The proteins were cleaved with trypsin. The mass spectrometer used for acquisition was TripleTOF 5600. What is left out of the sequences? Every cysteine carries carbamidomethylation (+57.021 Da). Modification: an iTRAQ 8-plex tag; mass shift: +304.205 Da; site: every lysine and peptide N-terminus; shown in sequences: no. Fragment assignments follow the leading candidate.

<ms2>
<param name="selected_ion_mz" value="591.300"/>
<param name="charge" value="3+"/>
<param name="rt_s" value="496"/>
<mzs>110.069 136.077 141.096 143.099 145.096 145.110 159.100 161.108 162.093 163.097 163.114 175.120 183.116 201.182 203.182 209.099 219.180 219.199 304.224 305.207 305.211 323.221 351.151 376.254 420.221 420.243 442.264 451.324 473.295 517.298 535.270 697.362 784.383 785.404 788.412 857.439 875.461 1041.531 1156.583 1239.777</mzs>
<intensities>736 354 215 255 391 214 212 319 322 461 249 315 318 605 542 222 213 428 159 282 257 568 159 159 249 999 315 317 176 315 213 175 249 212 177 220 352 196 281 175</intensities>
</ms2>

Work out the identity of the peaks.
y(1) +R at 175.120, y(4) +QGI at 473.295, y(10) at 1041.531, y(11) +D at 1156.583, b(1) +D at 420.243, b(2) +P at 517.298, b(5) +VDG at 788.412, b(6) +S at 875.461, b(6)-H2O at 857.439, immonium H at 110.069

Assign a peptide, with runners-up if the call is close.
#1 DPVDGSISSHQGIR (prob. 0.99)

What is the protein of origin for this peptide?
phosphoglucomutase (alpha-D-glucose-1,6-bisphosphate-dependent) (Ahy_A05g022320, A0A444Z2W0), residues 498 to 511.

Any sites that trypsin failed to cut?
There are none.

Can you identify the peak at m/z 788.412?
The ion observed at m/z 788.412 is b(5). It represents the first 5 residues (DPVDG), charge 1+.